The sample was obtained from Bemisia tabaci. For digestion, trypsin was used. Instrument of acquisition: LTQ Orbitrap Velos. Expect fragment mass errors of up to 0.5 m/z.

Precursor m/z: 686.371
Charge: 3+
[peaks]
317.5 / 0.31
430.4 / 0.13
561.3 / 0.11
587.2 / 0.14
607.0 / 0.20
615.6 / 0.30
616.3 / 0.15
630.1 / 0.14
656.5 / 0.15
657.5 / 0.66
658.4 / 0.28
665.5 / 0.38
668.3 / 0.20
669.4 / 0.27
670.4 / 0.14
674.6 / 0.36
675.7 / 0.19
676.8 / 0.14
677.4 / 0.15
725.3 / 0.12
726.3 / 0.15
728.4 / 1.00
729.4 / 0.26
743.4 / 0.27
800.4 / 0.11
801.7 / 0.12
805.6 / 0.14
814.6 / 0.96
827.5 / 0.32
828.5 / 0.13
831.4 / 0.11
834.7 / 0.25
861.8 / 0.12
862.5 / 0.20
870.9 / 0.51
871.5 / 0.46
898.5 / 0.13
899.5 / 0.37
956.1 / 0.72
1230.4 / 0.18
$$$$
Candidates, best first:
  GASDGNQISLTDAVANILGIK, probability 90%
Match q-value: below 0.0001; Observed mass: 2056.091 Da
Marked peaks: 430.4: y4, 657.5: y6, 728.4: y7, 827.5: y8, 898.5: y9, 630.1: b7, 743.4: b8, 665.5: b14^2+, 814.6: b17^2+, 870.9: b18^2+, 899.5: b19^2+, 956.1: b20^2+, 725.3: b8-18, 726.3: b8-17, 607.0: b13-18^2+, 656.5: b14-18^2+, 805.6: b17-18^2+, 658.4: y6 M+1, 729.4: y7 M+1, 828.5: y8 M+1